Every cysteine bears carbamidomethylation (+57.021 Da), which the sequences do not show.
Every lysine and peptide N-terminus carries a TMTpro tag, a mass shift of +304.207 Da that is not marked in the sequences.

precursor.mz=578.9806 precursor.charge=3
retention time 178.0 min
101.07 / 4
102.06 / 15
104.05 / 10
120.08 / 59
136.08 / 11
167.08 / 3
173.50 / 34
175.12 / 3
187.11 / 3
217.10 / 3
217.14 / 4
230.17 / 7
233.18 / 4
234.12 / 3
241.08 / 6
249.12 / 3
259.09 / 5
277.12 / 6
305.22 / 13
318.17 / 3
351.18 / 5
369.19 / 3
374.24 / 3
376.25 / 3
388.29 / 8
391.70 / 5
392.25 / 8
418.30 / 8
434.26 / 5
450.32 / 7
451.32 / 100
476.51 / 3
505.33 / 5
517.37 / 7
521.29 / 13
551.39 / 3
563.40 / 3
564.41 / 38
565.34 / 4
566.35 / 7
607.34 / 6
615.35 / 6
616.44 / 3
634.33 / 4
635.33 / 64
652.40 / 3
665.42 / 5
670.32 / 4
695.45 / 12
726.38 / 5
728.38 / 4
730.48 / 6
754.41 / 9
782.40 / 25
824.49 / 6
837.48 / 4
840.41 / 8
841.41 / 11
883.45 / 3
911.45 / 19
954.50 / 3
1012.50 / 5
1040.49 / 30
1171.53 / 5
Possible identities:
* SENFEEMLK - almost certain, 99%
Modifications: only the fixed ones | Elemental formula: C64[13C]14H125N13[15N]4O24S | Precursor mass error: +2.6 ppm | Bond coverage: 8 of 8 | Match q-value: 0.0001 | From protein: Cellular retinoic acid-binding protein 2 (Crabp2, P22935) | Residues: 13-21 | Taxon: Mus musculus | Precursor neutral mass: 1733.920 Da | Residues the ladder does not order: none
Annotated peaks: 102.06 [immonium E] | 104.05 [immonium M] | 120.08 [immonium F] | 241.08 [int EE-H2O] | 249.12 [int FE-CO] | 259.09 [int EE] | 277.12 [int FE] | 305.22 [intact tag] | 392.25 [b1] | 451.32 [y1] | 521.29 [b2] | 564.41 [y2] | 607.34 [a3] | 635.33 [b3] | 695.45 [y3] | 754.41 [a4] | 782.40 [b4] | 824.49 [y4] | 883.45 [a5] | 911.45 [b5] | 1012.50 [a6] | 1040.49 [b6] | 1171.53 [b7]

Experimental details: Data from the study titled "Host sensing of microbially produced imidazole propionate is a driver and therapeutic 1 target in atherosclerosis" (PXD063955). The sample originates from Mus musculus. The protein sample was treated with trypsin for digestion. Fragmentation was carried out by HCD, with Orbitrap Fusion as the instrument.